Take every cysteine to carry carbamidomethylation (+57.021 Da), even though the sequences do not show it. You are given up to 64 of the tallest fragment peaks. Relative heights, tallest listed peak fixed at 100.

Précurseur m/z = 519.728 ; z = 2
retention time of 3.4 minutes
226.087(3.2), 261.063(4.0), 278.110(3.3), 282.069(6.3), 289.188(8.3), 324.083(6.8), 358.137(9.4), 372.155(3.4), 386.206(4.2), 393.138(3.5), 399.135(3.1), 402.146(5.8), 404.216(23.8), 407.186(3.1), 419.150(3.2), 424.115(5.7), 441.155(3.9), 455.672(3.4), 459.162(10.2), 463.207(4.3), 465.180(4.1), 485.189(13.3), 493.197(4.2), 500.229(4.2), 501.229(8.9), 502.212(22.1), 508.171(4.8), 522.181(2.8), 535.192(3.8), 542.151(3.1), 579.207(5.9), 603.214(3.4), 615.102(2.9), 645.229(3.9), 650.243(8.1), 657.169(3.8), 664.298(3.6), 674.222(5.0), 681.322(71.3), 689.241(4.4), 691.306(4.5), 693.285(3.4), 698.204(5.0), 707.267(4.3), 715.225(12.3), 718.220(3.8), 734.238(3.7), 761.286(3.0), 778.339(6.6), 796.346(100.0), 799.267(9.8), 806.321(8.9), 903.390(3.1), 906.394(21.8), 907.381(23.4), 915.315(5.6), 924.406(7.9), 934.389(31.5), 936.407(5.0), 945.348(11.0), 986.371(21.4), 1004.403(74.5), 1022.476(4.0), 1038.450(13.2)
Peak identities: 289.188 -> y3 +AAK, 404.216 -> y4 +D, 681.322 -> y6 +YN, 796.346 -> y7 +D, 924.406 -> y8 +Q, 358.137 -> b3 +NQD, 386.206 -> y4-H2O, 501.229 -> y5-NH3, 664.298 -> y6-NH3, 778.339 -> y7-H2O, 906.394 -> y8-H2O, 907.381 -> y8-NH3, 1038.450 -> precursor, 372.155 -> NDAA internal, 508.171 -> DYND internal
Possible peptides:
#1 NQDYNDAAK	99%
Modified residues: none
Formula: C42H63N13O18
Share of listed intensity explained: 45%

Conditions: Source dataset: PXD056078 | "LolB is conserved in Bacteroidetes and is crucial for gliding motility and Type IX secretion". The sample was taken from Flavobacterium johnsoniae. Digestion of the proteins employed trypsin. MS instrument: timsTOF Pro.